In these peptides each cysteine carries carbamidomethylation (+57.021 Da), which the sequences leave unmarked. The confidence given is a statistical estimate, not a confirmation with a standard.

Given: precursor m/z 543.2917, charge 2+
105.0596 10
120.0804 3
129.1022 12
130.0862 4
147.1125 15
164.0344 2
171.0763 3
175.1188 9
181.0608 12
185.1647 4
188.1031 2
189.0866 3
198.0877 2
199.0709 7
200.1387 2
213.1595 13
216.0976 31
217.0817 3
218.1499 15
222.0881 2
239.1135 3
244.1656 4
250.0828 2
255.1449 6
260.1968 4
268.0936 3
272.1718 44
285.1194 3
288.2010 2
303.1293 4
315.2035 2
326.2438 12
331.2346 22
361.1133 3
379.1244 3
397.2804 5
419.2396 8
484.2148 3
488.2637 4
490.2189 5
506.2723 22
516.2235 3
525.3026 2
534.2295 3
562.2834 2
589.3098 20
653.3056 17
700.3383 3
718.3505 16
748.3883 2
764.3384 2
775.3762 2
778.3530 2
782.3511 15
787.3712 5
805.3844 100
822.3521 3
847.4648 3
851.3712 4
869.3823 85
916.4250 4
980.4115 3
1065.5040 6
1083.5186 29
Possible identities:
1. THVIM[Oxidation]NNLK | 90%
Chemical formula: C46H80N14O14S
Calculated monoisotopic mass: 1084.5699 Da
Intensity explained: 6%
Backbone bonds with an ion: 3 of 8
Precursor neutral mass: 1084.569 Da
Residues the ladder does not order: T1-H2, V3-N7
Matched peaks: 147.1125: y1 | 260.1968: y2 | 847.4648: y7 | 239.1135: b2 | 129.1022: y1-H2O | 130.0862: y1-NH3
Probable second peptide in the scan: SQSEM[Oxidation]SFPR, 2+, precursor 542.74. Ions: 175.1188: y1 | 216.0976: b2 | 272.1718: y2 | 303.1293: b3 | 419.2396: y3 | 506.2723: y4 | 653.3056: y5 | 782.3511: y6 | 869.3823: y7

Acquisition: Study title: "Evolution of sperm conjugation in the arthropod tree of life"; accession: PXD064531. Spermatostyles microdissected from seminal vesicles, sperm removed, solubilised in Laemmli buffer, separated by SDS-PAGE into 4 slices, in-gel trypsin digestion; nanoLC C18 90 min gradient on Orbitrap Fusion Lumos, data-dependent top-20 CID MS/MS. Conditions of this sample: organism: Cuerna striata; material: spermatostyles (pooled from several males); extract: SDS-PAGE gel slice, in-gel tryptic digest; fraction: gel slice 3. The protease here was trypsin. What were the spectra measured on? Orbitrap Fusion Lumos.